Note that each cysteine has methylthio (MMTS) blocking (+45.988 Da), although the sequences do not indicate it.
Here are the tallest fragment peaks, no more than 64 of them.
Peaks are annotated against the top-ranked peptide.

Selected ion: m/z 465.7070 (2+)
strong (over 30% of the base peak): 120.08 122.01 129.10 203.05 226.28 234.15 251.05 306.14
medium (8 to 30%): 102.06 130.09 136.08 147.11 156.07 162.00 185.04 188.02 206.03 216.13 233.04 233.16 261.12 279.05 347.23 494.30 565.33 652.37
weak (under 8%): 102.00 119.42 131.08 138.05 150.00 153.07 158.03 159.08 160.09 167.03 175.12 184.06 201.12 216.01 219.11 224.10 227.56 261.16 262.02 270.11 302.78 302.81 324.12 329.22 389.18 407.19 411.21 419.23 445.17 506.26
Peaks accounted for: [(120.08, "immonium F"), (234.15, "y2"), (251.05, "a2"), (306.14, "internal SAF"), (122.01, "a1"), (129.10, "y1-H2O"), (347.23, "y3"), (147.11, "y1"), (652.37, "y6"), (494.30, "y4"), (130.09, "y1-NH3"), (216.13, "y2-H2O"), (279.05, "b2"), (102.06, "immonium E"), (233.16, "internal FL-CO"), (565.33, "y5"), (159.08, "internal SA"), (261.16, "internal FL"), (219.11, "internal AF"), (131.08, "internal SA-CO"), (201.12, "internal LS"), (419.23, "internal SAFL"), (329.22, "y3-H2O")]
Call: CESAFLSK 99%
PTMs: only the fixed ones
Formula: C39H63N9O13S2
Mass error: +0.8 ppm
Bonds covered: 6 of 7
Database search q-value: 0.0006
Protein: Large ribosomal subunit protein eL24 (RPL24, P83731)
Measured neutral mass: 929.399 Da
Residues the ladder does not order: C1-E2

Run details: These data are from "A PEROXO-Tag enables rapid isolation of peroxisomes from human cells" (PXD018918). Sample from Homo sapiens. Proteins were digested with trypsin. Instrument for these spectra: Q Exactive HF-X.